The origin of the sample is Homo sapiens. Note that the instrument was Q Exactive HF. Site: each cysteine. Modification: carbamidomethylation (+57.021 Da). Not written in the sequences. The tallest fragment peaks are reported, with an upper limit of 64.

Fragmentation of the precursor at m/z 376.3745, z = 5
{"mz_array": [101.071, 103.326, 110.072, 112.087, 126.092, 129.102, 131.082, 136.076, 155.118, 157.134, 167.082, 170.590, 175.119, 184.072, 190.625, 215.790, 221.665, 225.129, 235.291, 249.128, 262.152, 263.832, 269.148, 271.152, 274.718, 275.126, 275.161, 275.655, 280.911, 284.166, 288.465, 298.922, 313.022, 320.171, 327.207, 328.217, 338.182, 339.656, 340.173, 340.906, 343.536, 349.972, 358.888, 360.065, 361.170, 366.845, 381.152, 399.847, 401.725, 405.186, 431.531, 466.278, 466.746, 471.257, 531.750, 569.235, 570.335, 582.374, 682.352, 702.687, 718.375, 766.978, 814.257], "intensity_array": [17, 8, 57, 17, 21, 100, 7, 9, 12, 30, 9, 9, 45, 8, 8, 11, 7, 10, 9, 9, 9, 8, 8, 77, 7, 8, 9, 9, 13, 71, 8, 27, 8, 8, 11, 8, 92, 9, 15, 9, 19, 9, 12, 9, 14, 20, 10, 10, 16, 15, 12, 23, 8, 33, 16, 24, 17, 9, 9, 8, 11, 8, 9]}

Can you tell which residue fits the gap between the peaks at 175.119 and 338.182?
They sit 163.063 apart, and that matches tyrosine (Y) (residue mass 163.063).

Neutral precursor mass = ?
The neutral mass is 1876.836 Da, from (m/z − 1.00728) × 5.

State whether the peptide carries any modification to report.
Yes, it has phosphorylation on S3.

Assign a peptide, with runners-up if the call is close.
RNS[+79.9663]LQHHQDDTKYR - 98%

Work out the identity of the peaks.
101.071 immonium Q | 110.072 immonium H | 112.087 immonium R-17 | 170.590 b3-98^2 | 175.119 y1 | 225.129 y3-17^2 | 271.152 b2 | 275.126 internal HH | 275.161 y4-18^2 | 275.655 y4-17^2 | 284.166 y4^2 | 320.171 y2-18 | 338.182 y2 | 340.173 b3-98 | 381.152 internal HQD | 466.278 y3 | 531.750 y8^2 | 682.352 y5 | 718.375 b6-98

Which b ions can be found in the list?
b2.

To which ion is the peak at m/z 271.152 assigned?
The annotation at m/z 271.152 is b2, which stands for the first 2 residues (RN), charge 1+.

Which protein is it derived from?
Centrosomal protein of 128 kDa (CEP128, Q6ZU80), residues 1006 to 1019.

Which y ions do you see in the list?
y1, y2, y3, y4, y5 and y8.